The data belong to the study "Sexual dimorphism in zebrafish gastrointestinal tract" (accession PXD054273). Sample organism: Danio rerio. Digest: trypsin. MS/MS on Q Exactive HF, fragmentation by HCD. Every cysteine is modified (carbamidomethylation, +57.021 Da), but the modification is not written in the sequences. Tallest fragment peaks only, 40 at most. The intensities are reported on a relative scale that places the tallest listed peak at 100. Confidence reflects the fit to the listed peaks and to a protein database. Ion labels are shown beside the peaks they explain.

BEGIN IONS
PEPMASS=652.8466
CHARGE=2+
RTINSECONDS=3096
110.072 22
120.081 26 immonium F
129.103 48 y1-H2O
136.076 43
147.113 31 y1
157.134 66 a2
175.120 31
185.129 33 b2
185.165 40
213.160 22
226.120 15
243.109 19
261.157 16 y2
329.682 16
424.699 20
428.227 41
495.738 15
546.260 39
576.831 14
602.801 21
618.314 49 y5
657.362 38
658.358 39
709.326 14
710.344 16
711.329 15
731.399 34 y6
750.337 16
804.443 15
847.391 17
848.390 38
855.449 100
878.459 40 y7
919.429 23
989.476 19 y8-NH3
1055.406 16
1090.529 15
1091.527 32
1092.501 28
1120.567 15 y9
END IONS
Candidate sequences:
* AINQFLN(+0.98)ELNK [probable, 90%]
Modifications: deamidation on N7; Chemical formula: C58H93N15O19; Theoretical neutral mass: 1303.6772 Da; Cleavages seen: 6 of 10; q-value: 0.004; Residues whose order the peaks leave open: A1-I2, N3-Q4, N7-L9